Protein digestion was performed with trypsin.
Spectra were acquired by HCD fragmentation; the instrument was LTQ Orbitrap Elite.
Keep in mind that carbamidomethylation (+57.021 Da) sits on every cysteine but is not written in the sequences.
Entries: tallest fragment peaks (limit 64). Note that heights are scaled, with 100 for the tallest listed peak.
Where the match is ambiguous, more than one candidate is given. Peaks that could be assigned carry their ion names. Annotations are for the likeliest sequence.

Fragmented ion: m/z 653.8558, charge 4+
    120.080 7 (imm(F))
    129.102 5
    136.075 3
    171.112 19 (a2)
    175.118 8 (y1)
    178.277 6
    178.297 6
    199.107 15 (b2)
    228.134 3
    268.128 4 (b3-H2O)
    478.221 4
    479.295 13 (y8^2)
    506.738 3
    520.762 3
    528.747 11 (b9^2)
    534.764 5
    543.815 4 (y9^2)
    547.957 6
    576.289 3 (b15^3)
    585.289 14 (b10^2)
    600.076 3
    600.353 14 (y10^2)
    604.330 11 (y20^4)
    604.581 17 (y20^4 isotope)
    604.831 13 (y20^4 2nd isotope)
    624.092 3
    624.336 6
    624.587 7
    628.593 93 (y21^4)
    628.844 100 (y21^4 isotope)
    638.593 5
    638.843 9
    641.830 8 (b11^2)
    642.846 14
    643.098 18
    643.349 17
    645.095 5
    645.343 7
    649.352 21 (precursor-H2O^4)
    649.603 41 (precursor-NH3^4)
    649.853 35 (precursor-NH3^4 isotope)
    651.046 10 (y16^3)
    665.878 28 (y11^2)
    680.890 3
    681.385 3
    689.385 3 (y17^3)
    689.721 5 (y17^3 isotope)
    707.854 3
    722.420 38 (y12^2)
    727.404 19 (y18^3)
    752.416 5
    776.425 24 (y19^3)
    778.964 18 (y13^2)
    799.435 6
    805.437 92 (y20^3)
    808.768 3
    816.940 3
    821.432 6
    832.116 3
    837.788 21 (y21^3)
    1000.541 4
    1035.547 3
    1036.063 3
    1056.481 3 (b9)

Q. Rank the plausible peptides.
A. TPSFNDRTHLLMLEATIREVLR
Match probability: 99%